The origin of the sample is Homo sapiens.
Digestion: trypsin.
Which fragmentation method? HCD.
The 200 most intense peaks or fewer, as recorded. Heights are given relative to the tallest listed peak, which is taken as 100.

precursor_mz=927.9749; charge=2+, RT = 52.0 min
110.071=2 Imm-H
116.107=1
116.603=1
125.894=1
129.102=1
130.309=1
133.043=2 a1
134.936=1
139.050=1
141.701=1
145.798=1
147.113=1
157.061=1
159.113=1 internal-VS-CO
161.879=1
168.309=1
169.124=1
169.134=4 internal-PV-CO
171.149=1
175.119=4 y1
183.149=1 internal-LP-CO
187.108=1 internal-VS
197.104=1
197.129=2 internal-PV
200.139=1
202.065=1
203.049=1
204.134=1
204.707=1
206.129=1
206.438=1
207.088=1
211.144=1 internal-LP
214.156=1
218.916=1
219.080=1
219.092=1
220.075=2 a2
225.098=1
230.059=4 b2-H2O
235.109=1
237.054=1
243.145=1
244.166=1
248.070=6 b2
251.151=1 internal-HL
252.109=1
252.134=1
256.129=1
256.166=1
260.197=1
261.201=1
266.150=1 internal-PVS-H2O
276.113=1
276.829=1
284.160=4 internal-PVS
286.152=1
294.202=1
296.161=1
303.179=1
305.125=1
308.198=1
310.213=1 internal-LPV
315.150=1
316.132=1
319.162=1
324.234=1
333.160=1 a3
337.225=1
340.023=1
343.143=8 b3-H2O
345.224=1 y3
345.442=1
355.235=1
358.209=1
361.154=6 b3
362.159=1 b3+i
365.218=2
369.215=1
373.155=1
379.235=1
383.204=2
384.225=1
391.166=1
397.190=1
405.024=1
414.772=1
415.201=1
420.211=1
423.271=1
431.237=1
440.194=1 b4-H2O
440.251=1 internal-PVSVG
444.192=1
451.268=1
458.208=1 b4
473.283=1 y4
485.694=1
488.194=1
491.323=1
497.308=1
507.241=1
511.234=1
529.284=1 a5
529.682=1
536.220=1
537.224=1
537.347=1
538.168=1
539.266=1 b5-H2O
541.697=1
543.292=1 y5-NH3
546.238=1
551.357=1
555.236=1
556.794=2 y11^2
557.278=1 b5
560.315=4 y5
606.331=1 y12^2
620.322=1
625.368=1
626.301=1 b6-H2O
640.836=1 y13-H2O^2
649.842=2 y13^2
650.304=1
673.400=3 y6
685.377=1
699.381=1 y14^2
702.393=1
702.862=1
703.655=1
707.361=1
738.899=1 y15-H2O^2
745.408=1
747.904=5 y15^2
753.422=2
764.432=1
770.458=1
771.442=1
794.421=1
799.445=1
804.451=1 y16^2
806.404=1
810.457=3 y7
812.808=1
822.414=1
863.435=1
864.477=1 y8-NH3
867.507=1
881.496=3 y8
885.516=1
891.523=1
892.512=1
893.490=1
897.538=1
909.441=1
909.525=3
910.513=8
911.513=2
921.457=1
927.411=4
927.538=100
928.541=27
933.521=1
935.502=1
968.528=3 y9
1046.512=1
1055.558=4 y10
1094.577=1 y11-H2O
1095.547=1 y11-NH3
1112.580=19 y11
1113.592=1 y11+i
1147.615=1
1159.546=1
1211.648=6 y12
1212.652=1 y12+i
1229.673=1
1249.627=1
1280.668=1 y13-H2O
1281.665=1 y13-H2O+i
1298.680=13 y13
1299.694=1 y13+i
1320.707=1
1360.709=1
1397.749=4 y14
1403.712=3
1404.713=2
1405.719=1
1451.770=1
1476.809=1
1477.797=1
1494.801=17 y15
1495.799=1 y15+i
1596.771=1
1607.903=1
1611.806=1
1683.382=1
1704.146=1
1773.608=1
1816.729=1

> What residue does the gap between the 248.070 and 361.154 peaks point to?
The gap comes to 113.084. The residue that fits is leucine or isoleucine (L/I), residue mass 113.084.

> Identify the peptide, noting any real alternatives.
* C(+57.02)SLPVSVGSSAHLSQGLR (secure)

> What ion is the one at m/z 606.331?
The annotation at m/z 606.331 is y12^2, which stands for the last 12 residues (VGSSAHLSQGLR), charge 2+.

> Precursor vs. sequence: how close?
Compared with the calculated m/z (927.9782), the error amounts to -3.5 ppm.